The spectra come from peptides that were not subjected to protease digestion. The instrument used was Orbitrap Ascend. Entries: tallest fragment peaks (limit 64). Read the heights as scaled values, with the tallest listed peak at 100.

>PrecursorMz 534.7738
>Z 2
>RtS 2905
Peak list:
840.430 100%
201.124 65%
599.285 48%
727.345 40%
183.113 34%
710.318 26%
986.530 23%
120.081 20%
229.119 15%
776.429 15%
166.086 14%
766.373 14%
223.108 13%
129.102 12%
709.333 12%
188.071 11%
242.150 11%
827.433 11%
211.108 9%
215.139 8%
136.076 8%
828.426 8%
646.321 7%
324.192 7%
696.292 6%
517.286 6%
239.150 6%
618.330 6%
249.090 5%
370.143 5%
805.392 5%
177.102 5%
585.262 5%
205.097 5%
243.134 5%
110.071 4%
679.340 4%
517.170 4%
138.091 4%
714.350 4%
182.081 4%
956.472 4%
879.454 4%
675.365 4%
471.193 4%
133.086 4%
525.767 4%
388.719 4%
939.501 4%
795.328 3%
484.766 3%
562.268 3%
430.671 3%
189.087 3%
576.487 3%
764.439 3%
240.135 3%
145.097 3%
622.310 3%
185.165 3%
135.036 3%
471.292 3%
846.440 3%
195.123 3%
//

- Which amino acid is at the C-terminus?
  F, phenylalanine.

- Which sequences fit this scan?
  EVLQKTM(+15.99)GF
Assignment confidence: almost certain

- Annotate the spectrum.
  y7+	840.430
a2+	201.124
y5+	599.285
y6+	727.345
y6-NH3+	710.318
Imm-F	120.081
b2+	229.119
y7-CH4SO+	776.429
y1+	166.086
y2+	223.108
y6-H2O+	709.333
int(LQ)	242.150
b2-H2O+	211.108
b7-H2O+	828.426
b3-H2O+	324.192
int(TM(+15.99))	249.090
y3+	370.143
y2-H2O+	205.097
y4+	471.193
parent-H2O++	525.767
y8+	939.501
int(LQKT)	471.292
b7+	846.440

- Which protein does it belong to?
  Importin-7 (IPO7, O95373), residues 406 to 414.